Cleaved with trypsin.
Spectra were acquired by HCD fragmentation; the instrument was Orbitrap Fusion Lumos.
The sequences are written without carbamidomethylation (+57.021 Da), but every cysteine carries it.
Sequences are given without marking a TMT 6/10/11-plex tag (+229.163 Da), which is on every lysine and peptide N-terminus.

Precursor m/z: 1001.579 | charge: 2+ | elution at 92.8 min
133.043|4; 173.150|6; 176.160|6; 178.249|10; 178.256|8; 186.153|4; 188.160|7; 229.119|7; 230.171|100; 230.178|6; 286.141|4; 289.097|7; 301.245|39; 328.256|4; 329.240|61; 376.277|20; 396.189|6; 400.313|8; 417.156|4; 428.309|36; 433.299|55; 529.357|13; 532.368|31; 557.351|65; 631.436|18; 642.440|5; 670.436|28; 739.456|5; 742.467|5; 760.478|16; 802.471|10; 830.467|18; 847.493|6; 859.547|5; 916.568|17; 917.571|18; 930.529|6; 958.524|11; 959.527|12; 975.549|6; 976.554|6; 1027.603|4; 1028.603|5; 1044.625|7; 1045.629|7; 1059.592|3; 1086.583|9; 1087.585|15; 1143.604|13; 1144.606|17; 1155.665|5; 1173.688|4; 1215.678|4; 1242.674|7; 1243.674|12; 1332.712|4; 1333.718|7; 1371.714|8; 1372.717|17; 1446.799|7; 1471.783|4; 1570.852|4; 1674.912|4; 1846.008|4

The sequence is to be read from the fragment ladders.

For precursor m/z 1001.579 and charge 2+: neutral mass 2001.143 Da.

Starting from water plus a proton (19.018), the y series reads from the C-terminus:
y1 376.277: +357.259 = K(+229.16)
y2 433.299: +57.022 = G
y3 532.368: +99.069 = V
y4 631.436: +99.068 = V
y5 760.478: +129.042 = E
y6 859.547: +99.069 = V
y7 916.568: +57.021 = G
y8 1044.625: +128.057 = Q
y10 1332.712: +288.087 = a mass that would fit C(+57.02) + Q
From the last y ion to the whole peptide (MH+): 669.44 = a gap that this step does not resolve

b fragments, read from the N-terminus, starting with one proton (1.007):
b1 329.240: +328.233 = V with the terminal +229.16
b2 428.309: +99.069 = V
b3 557.351: +129.042 = E
b4 670.436: +113.085 = L/I
b5 830.467: +160.031 = C(+57.02)
b6 958.524: +128.057 = Q
b7 1086.583: +128.059 = Q
b8 1143.604: +57.021 = G
b9 1242.674: +99.070 = V
b10 1371.714: +129.040 = E

With a calculated mass of 2001.133 Da, VVELCQQGVEVVGK is the matched peptide. Caveat: nothing in these steps tells L from I.

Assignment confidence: very high, 99%
Ions assigned: {"Imm-C(cam)": 133.043, "int(VE)": 229.119, "intact tag": 230.171, "int(GVE)": 286.141, "int(CQ)": 289.097, "a_1+": 301.245, "b_1+": 329.240, "y_1+": 376.277, "a_2+": 400.313, "int(CQQ)": 417.156, "b_2+": 428.309, "y_2+": 433.299, "a_3+": 529.357, "y_3+": 532.368, "b_3+": 557.351, "y_4+": 631.436, "a_4+": 642.440, "b_4+": 670.436, "y_5-H2O+": 742.467, "y_5+": 760.478, "a_5+": 802.471, "b_5+": 830.467, "y_6+": 859.547, "y_7+": 916.568, "y_7+ isotope": 917.571, "a_6+": 930.529, "b_6+": 958.524, "b_6+ isotope": 959.527, "y_8-NH3+": 1027.603, "y_8-NH3+ isotope": 1028.603, "y_8+": 1044.625, "y_8+ isotope": 1045.629, "b_7+": 1086.583, "b_8+": 1143.604, "b_8+ isotope": 1144.606, "y_9-NH3+": 1155.665, "b_9+": 1242.674, "y_10+": 1332.712, "b_10+": 1371.714}